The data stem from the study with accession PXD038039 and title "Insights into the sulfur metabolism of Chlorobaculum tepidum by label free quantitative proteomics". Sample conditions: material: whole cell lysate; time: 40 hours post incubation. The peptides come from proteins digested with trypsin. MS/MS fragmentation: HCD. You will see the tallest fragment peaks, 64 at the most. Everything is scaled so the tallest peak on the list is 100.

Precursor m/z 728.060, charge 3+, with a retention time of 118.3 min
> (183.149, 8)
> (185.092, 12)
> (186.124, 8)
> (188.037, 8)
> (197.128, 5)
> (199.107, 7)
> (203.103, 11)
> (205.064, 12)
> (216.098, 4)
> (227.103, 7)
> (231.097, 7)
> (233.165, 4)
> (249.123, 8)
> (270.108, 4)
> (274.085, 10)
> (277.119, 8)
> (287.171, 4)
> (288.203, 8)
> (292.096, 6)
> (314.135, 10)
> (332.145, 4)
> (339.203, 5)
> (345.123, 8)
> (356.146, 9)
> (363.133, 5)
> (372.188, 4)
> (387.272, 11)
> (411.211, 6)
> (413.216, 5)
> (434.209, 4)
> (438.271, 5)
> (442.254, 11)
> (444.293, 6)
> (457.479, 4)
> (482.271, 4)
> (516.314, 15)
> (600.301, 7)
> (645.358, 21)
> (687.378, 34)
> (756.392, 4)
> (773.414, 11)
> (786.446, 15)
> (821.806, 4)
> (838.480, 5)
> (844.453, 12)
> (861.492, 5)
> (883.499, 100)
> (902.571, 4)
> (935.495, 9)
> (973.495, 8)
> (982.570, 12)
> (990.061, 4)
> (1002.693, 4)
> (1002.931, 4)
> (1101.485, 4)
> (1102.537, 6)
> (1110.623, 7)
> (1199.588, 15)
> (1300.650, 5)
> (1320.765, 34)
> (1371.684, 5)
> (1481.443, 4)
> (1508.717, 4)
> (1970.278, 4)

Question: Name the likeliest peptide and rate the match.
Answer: GM[Oxidation]SAVNTGKPIQVPVGGEVLGR (firm, 99%)

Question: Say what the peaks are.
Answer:
883.499  y9
687.378  y7
1320.765  y13
786.446  y8
205.064  b2
982.570  y10
442.254  y9++
274.085  b3-H2O
345.123  b4-H2O
186.124  internal GK
1110.623  y11
444.293  y4
292.096  b3
339.203  internal PIQ
197.128  internal VP
363.133  b4
438.271  internal PIQV
216.098  internal NT
287.171  y5++
372.188  internal SAVN
Likely interfering peptide: TTEFLWQEGHTAHATPEEAQEEVIR, 4+, precursor 728.10. Ions: b2 203.103, y2 288.203, b3 332.145, y3 387.272, y4 516.314, y5 645.358, y6 773.414, y7 844.453, y8 973.495, y9 1102.537, y10 1199.588, y12 1371.684